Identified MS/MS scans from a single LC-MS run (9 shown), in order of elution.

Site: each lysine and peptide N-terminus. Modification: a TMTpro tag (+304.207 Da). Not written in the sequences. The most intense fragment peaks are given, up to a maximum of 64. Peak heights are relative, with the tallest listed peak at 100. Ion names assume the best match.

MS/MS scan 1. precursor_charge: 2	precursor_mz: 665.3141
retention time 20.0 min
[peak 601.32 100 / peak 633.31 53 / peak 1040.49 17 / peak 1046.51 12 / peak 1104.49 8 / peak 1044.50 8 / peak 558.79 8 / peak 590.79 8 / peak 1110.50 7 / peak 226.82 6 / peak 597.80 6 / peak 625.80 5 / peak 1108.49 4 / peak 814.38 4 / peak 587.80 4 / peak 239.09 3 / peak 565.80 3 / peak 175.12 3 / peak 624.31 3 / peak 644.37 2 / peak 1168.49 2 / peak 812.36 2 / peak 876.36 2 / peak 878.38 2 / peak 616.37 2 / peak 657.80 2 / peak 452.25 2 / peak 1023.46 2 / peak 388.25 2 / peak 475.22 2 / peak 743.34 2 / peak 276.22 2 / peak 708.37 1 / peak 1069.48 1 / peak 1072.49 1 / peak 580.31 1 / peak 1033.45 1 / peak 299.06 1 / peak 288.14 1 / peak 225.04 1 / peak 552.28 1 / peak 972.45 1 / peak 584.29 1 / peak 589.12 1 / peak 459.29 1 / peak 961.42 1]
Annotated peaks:
175.12  y1+ +R
475.22  y4+ +GNE
878.38  y8+
452.25  b1+ +M(ox)
580.31  b3+ +AG
708.37  b4+ +Q
743.34  y7-CH4SO+
814.38  y8-CH4SO+
459.29  b2-CH4SO+
644.37  b4-CH4SO+
633.31  parent-CH4SO++
Proposed peptides:
1) M(ox)AGQM(ox)GNER 0.90
Matched intensity: 24%

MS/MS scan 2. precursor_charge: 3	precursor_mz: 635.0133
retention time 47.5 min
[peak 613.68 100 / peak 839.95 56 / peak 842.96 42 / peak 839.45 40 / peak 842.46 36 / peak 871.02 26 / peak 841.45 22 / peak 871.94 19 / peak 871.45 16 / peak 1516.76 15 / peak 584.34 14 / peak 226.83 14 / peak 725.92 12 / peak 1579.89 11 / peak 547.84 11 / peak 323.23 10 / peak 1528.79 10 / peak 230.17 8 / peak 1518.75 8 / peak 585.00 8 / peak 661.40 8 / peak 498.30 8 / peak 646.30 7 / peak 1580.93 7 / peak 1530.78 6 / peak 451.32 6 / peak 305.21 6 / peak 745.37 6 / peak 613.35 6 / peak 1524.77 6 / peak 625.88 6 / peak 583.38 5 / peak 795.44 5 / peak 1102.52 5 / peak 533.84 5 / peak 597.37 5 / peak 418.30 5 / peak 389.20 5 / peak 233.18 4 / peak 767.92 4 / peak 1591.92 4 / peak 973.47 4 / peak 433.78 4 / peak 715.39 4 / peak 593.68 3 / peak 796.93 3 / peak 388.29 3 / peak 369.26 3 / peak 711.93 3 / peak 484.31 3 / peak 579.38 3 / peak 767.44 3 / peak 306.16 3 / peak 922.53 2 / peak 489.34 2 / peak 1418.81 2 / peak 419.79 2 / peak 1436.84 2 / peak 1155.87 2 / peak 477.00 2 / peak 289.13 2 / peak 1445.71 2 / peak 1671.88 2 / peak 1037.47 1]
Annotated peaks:
306.16  y2+ +MR
1037.47  y9+
369.26  b1++ +K
433.78  b2++ +E
498.30  b3++ +E
547.84  b4++ +V
597.37  b5++ +V
625.88  b6++ +G
661.40  b7++ +A
725.92  b8++ +E
289.13  y2-NH3+
389.20  y3-CH4SO+
646.30  y6-CH4SO+
745.37  y7-CH4SO+
973.47  y9-CH4SO+
1102.52  y10-CH4SO+
613.68  parent-CH4SO+++
305.21  intact tag
Proposed peptides:
1) KEEVVGAEM(ox)MR 0.90
Matched intensity: 30%

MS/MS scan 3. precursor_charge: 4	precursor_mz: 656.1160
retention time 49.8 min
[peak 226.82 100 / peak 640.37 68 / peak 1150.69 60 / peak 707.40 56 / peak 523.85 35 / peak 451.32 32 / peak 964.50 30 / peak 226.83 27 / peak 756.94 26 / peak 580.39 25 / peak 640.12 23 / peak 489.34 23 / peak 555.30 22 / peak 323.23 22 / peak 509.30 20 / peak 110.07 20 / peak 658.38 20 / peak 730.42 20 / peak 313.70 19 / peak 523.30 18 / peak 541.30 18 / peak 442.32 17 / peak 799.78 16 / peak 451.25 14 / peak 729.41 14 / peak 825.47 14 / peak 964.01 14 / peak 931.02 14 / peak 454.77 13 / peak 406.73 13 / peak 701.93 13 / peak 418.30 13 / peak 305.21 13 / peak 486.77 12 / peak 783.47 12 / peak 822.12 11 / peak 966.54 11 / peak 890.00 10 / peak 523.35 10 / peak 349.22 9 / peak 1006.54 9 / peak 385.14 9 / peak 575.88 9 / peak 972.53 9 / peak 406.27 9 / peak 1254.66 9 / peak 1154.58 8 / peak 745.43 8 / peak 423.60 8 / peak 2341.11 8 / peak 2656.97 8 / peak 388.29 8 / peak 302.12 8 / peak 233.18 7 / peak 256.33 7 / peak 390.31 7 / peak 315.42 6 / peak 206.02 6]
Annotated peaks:
707.40  y10++
756.94  y11++ +V
825.47  y12++ +H
418.30  b1+ +L
489.34  b2+ +A
313.70  b3++ +H
349.22  b4++ +A
451.25  b6++ +M(ox)G
972.53  b7+ +A
486.77  b7++
555.30  b8++ +H
390.31  a1+
640.12  parent-CH4SO++++
110.07  imm. H
305.21  intact tag
640.37  parent-CH4SO++++ iso1
Proposed peptides:
1) LAHAM(ox)GAHVVAFTTSEAKR 0.90
Matched intensity: 33%

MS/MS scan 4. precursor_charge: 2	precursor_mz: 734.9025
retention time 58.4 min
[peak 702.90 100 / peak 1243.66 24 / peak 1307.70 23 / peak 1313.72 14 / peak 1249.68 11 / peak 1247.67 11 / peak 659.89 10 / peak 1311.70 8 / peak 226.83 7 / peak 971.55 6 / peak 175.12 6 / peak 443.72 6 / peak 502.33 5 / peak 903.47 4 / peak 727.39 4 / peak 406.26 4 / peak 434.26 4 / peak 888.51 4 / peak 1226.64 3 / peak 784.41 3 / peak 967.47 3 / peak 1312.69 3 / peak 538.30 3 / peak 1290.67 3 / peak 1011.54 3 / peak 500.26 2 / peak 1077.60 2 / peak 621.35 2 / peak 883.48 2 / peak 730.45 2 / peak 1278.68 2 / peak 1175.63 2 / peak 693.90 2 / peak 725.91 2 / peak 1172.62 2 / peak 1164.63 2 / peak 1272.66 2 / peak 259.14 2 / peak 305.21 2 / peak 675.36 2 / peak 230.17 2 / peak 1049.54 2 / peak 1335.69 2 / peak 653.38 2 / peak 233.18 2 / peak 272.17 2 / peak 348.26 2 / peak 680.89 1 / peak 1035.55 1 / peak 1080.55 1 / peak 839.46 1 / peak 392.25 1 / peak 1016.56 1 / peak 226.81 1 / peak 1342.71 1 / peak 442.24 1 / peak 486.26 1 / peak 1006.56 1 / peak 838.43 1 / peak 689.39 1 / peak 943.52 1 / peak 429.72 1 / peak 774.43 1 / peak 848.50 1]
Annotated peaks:
175.12  y1+ +R
502.33  y4+ +LLT
730.45  y6+ +VE
888.51  y8+ +GT
1035.55  y9+ +M(ox)
434.26  b1+ +E
838.43  b5+
967.47  b6+ +E
1080.55  b7+ +L
259.14  y2-NH3+
971.55  y9-CH4SO+
675.36  b4-CH4SO+
774.43  b5-CH4SO+
903.47  b6-CH4SO+
1016.56  b7-CH4SO+
1175.63  b8-H2O+
406.26  a1+
702.90  parent-CH4SO++
305.21  intact tag
Proposed peptides:
1) EM(ox)GTVELLTR 0.90
Matched intensity: 45%
Apparently also in the isolation window: SAGTYVQIVAR, charge 2, m/z 734.93; its peaks: b4+ 621.35, b5+ 784.41, y7+ 848.50, b6+ 883.48, y9+ 1006.56, b7+ 1011.54, y10+ 1077.60

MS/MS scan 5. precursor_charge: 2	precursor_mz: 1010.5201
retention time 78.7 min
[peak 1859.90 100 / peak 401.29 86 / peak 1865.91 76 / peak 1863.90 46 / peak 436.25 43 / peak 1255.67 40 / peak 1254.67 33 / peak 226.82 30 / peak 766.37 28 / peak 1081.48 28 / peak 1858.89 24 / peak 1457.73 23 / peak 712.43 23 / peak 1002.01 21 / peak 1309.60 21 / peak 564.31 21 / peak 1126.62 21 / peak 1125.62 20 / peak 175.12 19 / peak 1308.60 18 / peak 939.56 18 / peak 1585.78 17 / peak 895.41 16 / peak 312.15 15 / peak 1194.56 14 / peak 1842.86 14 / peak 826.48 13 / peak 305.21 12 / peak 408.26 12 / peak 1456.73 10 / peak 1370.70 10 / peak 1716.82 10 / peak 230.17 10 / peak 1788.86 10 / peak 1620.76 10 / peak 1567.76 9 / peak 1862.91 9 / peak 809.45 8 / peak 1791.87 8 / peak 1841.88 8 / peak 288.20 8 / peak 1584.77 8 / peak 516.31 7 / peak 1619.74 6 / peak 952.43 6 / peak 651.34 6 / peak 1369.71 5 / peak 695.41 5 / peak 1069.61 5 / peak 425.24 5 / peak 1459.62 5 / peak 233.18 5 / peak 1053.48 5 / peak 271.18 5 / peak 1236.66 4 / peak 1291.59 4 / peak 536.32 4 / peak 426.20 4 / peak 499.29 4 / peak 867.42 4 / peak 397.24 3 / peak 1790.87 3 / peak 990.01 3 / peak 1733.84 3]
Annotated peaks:
175.12  y1+ +R
288.20  y2+ +L
401.29  y3+ +I
516.31  y4+ +D
712.43  y6+ +PV
826.48  y7+ +N
939.56  y8+ +I
1125.62  y10+ +GE
1254.67  y11+ +E
1456.73  y13+ +SD
1584.77  y14+ +Q
436.25  b1+ +M
564.31  b2+ +Q
651.34  b3+ +S
766.37  b4+ +D
895.41  b5+ +E
952.43  b6+ +G
1081.48  b7+ +E
1194.56  b8+ +I
1308.60  b9+ +N
1619.74  b12+ +PVD
271.18  y2-NH3+
499.29  y4-NH3+
695.41  y6-NH3+
809.45  y7-NH3+
1236.66  y11-H2O+
1567.76  y14-NH3+
408.26  a1+
536.32  a2+
867.42  a5+
1053.48  a7+
1002.01  parent-NH3++
312.15  internal PVD
425.24  internal PVDI
426.20  internal NPVD
305.21  intact tag
1126.62  y10+ iso1
1255.67  y11+ iso1
1309.60  b9+ iso1
Proposed peptides:
1) MQSDEGEINPVDILR 0.99
Matched intensity: 59%

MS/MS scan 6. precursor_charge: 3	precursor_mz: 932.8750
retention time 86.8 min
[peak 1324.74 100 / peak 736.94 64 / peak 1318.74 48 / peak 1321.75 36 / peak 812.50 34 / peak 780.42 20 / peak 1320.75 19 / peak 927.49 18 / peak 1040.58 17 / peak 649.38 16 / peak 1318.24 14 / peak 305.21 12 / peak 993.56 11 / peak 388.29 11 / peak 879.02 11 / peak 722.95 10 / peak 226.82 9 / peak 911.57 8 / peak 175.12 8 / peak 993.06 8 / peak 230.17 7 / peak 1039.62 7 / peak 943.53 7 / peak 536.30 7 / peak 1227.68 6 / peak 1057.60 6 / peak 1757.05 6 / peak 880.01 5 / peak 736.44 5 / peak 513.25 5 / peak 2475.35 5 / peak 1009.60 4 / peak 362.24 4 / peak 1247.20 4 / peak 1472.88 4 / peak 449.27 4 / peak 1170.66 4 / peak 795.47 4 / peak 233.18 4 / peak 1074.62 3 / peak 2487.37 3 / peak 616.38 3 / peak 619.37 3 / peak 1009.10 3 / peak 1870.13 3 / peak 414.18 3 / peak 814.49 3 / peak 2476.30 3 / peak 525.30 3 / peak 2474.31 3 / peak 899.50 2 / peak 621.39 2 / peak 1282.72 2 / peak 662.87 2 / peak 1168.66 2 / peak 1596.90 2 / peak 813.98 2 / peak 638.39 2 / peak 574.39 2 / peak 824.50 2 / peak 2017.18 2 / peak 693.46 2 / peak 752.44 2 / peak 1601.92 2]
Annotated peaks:
175.12  y1+ +R
616.38  y5+
812.50  y7+ +PV
911.57  y8+ +V
1039.62  y9+ +Q
1170.66  y10+ +M
1227.68  y11+ +G
1324.74  y12+ +P
662.87  y12++
1757.05  y13+ +K
879.02  y13++
1870.13  y14+ +L
2017.18  y15+ +F
1009.10  y15++
1074.62  y16++ +M
362.24  b1+ +G
449.27  b2+ +S
536.30  b3+ +S
649.38  b4+ +L
780.42  b5+ +M
927.49  b6+ +F
1040.58  b7+ +L
1472.88  b8+ +K
736.94  b8++
813.98  b10++ +PG
943.53  b12++ +MQ
993.06  b13++ +V
795.47  y7-NH3+
621.39  a4+
899.50  a6+
414.18  internal PGMQ
513.25  internal PGMQV
525.30  internal PVSQL
638.39  internal PVSQLI
693.46  internal FLK
824.50  internal MFLK
305.21  intact tag
993.56  b13++ iso1
1009.60  y15++ iso1
Proposed peptides:
1) GSSLMFLKPGMQVPVSQLIR 0.99
Matched intensity: 67%

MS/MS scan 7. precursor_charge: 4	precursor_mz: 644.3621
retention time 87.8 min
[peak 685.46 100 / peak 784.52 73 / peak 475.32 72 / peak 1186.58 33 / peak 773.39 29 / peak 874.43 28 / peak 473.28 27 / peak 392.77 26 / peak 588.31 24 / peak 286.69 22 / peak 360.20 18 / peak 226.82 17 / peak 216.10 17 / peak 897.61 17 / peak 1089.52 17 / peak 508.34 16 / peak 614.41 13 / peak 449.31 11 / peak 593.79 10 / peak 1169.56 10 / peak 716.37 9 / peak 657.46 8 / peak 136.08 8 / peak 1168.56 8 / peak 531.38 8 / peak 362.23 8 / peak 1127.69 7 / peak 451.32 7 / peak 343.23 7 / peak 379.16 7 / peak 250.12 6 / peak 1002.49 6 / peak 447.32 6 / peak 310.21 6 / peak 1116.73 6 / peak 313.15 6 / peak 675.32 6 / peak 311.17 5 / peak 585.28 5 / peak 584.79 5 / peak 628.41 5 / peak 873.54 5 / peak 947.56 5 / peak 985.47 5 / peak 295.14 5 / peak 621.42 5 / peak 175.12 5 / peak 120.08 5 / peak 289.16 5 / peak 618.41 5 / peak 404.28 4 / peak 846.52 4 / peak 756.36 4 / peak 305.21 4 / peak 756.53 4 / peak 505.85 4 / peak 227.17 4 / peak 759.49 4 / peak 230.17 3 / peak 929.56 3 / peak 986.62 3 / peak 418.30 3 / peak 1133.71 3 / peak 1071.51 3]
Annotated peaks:
175.12  y1+ +R
289.16  y2+ +N
360.20  y3+ +A
473.28  y4+ +L
588.31  y5+ +D
716.37  y6+ +Q
773.39  y7+ +G
874.43  y8+ +T
1002.49  y9+ +Q
1089.52  y10+ +S
1186.58  y11+ +P
593.79  y11++
675.32  y12++ +Y
362.23  b1+ +G
475.32  b2+ +L
685.46  b4+ +PL
784.52  b5+ +V
897.61  b6+ +L
756.36  y7-NH3+
985.47  y9-NH3+
1071.51  y10-H2O+
1168.56  y11-H2O+
1169.56  y11-NH3+
584.79  y11-H2O++
585.28  y11-NH3++
447.32  a2+
657.46  a4+
756.53  a5+
216.10  internal TN
227.17  internal LL
295.14  internal PSQ-H2O
310.21  internal PLV
313.15  internal PSQ
379.16  internal TNY
136.08  imm. Y
305.21  intact tag
Proposed peptides:
1) GLPLVLLTNYPSQTGQDLANR 0.99
Matched intensity: 74%
Apparently also in the isolation window: LISLDTFSQLGK, charge 3, m/z 644.06; its peaks: y1+ 451.32, y2+ 508.34, b2+ 531.38, b3+ 618.41, y3+ 621.42, b5+ 846.52, b6+ 947.56

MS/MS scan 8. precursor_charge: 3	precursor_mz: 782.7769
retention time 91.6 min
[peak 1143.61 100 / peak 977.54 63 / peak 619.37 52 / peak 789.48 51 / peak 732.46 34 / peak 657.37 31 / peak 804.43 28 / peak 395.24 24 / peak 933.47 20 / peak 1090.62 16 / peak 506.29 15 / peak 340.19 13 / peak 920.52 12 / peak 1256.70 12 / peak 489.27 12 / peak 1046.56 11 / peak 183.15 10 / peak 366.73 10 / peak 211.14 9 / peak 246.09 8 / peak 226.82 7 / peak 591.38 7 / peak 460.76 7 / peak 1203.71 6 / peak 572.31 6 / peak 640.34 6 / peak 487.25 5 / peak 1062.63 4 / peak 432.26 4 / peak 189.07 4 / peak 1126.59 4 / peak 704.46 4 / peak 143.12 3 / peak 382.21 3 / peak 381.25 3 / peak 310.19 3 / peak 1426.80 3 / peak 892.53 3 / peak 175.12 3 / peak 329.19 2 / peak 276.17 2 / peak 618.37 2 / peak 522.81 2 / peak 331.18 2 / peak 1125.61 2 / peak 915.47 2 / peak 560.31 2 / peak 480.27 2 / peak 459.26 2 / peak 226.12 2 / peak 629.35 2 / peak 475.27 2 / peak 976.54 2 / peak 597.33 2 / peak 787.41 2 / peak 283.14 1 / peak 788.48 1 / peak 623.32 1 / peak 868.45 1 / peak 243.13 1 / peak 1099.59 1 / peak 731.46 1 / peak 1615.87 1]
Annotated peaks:
175.12  y1+ +R
276.17  y2+ +T
432.26  y4+ +GV
560.31  y5+ +Q
657.37  y6+ +P
329.19  y6++
804.43  y7+ +F
933.47  y8+ +E
1046.56  y9+ +L
1143.61  y10+ +P
572.31  y10++
1256.70  y11+ +L
1426.80  y13+ +GI
506.29  b2+ +SN
619.37  b3+ +L
732.46  b4+ +I
789.48  b5+ +G
920.52  b6+ +M
977.54  b7+ +G
1090.62  b8+ +I
1203.71  b9+ +L
640.34  y6-NH3+
787.41  y7-NH3+
915.47  y8-H2O+
1125.61  y10-H2O+
1126.59  y10-NH3+
591.38  a3+
704.46  a4+
892.53  a6+
1062.63  a8+
183.15  internal LP-CO
189.07  internal GM
211.14  internal LP
226.12  internal PQ
243.13  internal LE
246.09  internal GMG
283.14  internal PQG
340.19  internal PLE
381.25  internal GILP
382.21  internal PQGV
487.25  internal PLEF
Proposed peptides:
1) SNLIGMGILPLEFPQGVTR 0.99
Matched intensity: 86%

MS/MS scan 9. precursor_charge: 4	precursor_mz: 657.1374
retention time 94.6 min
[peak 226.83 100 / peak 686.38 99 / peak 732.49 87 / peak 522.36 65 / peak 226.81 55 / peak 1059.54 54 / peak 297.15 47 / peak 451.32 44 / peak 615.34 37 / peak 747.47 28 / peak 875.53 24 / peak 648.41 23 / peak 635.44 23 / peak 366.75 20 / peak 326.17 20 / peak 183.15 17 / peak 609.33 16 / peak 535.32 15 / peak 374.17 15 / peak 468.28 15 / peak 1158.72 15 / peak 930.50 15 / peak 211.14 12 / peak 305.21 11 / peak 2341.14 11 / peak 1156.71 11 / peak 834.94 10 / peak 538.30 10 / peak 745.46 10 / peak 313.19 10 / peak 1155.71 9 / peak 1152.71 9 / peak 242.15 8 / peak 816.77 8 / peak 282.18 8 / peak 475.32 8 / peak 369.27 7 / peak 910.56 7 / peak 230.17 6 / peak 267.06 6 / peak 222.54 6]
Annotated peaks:
451.32  y1+ +K
522.36  y2+ +A
635.44  y3+ +L
732.49  y4+ +P
366.75  y4++
468.28  b1+ +Y
615.34  b2+ +F
686.38  b3+ +A
930.50  b5+ +PF
1059.54  b6+ +E
183.15  internal IP-CO
211.14  internal IP
242.15  internal QI
282.18  internal PLA
297.15  internal PAQ
313.19  internal AQI
374.17  internal PFE
538.30  internal PAQIQ
609.33  internal PAQIQA
305.21  intact tag
Proposed peptides:
1) YFAPFEPAQIQALIPLAK 0.99
Matched intensity: 61%

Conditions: The proteins had been digested by trypsin. Which instrument? Orbitrap Fusion Lumos.